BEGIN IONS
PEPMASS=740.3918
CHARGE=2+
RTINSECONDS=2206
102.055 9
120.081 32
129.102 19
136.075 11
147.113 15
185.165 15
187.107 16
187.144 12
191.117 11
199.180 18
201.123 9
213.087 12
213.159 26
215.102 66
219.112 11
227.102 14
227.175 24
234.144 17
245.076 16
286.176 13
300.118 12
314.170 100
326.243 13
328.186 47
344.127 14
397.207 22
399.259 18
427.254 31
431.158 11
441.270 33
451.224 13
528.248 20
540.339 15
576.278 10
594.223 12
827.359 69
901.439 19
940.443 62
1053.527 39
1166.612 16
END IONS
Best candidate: VDVLLISPDMYSK
Assignment confidence: 0.99
Other contenders: none close
Modifications: none
Formula: C67H110N14O21S
Backbone bonds with an ion: 9 of 12
From protein: AAA domain-containing protein (Cthe_3191, A3DKA7)
Precursor neutral mass: 1478.769 Da
Peak labels: y1-H2O at 129.102, imm Y at 136.075, y1 at 147.113, int VL-CO at 185.165, a2 at 187.107, int LL-CO at 199.180, int IS at 201.123, int PD at 213.087, int VL at 213.159, b2 at 215.102, int LL at 227.175, y2 at 234.144, a3 at 286.176, int SPD at 300.118, b3 at 314.170, int VLL at 326.243, int DVL at 328.186, int PDM at 344.127, y3 at 397.207, a4 at 399.259, b4 at 427.254, int SPDM at 431.158, int DVLL at 441.270, y4 at 528.248, b5 at 540.339, int PDMYS at 594.223, y7 at 827.359, y8 at 940.443, y9 at 1053.527, y10 at 1166.612

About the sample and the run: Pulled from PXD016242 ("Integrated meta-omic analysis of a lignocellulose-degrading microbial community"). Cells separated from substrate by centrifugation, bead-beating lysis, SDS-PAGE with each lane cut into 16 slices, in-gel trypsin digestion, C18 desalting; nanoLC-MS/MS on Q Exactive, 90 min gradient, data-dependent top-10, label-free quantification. Sample details: organism: SEM1b microbial consortium (Ruminiclostridium thermocellum, Coprothermobacter proteolyticus, Methanothermobacter thermautotrophicus and others); material: cells from culture; medium: spruce cellulose medium; time: 18 h. Digestion: trypsin. Note that the data were acquired on Q Exactive with HCD fragmentation.